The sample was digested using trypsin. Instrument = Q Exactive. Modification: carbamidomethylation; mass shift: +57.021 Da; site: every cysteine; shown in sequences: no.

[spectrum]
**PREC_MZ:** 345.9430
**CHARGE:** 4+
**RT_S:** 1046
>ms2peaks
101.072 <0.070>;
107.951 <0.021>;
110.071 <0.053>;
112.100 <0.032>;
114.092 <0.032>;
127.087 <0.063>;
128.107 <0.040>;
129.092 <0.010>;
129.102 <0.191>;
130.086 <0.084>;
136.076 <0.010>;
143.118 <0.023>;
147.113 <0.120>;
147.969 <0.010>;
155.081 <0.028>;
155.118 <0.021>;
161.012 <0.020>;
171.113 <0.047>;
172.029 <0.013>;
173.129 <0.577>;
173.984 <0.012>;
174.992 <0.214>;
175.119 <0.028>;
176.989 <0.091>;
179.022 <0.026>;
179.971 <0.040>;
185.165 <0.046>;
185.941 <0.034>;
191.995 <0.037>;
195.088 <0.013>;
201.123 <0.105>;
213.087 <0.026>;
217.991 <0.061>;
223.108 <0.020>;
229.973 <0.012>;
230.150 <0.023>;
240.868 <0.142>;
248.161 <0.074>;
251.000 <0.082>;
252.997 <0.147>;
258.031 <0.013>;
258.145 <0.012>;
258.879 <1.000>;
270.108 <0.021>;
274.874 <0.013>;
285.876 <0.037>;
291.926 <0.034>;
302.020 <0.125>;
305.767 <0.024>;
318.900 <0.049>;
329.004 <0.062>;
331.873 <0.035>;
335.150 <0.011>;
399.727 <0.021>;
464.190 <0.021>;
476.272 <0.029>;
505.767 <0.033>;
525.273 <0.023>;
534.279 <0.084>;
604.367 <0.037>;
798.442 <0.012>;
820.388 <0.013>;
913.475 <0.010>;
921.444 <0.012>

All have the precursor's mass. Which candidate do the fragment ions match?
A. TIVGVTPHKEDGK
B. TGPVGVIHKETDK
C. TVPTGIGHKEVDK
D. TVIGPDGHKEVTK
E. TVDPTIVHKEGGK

It is D, TVIGPDGHKEVTK. Matched b and y fragment ions: 3 for A, 1 for B, 2 for C, 10 for D and 2 for E.

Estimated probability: 99%
Ions assigned:
147.113,y1
248.161,y2
476.272,y4
604.367,y5
798.442,y7
399.727,y7++
913.475,y8
505.767,y9++
534.279,y10++
201.123,b2
129.102,y1-H2O
130.086,y1-NH3
230.150,y2-H2O
525.273,y10-H2O++
173.129,a2
270.108,int. GPD
110.071,imm H